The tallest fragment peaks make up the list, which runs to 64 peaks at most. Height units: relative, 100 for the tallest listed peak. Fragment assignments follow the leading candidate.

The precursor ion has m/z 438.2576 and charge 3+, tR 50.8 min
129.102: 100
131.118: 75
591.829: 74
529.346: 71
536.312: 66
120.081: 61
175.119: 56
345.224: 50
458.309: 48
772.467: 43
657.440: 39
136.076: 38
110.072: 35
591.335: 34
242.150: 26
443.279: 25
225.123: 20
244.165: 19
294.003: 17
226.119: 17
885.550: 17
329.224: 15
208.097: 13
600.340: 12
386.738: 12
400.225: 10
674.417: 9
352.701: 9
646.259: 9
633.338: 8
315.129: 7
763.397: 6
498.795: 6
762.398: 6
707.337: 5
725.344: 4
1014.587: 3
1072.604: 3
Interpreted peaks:
y1 +R 175.12
y3 +GI 345.22
y4 +L 458.31
y5 +A 529.35
y6 +K 657.44
y6²⁺ 329.22
y7 +D 772.47
y7²⁺ 386.74
y8 +L 885.55
y8²⁺ 443.28
y9 +E 1014.59
y10²⁺ +G 536.31
y11²⁺ +Q 600.34
b2 +LQ 242.15
y9-H2O²⁺ 498.80
y11-H2O²⁺ 591.34
y11-NH3²⁺ 591.83
b2-NH3 225.12
QGE internal 315.13
First choice: LQGELDKALGIR (0.99)
PTMs: none; Formula: C57H101N17O18; Theoretical neutral mass: 1311.7510 Da; Precursor mass error: -0.1 ppm; Intensity explained: 59%; Bond coverage: 10 of 11; Protein: Hyaluronan mediated motility receptor (Hmmr, Q00547); Species: Mus musculus; Precursor neutral mass: 1311.751 Da

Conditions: Species: Mus musculus. enzyme=trypsin. Fragment spectra were generated by HCD and measured on Q Exactive HF-X.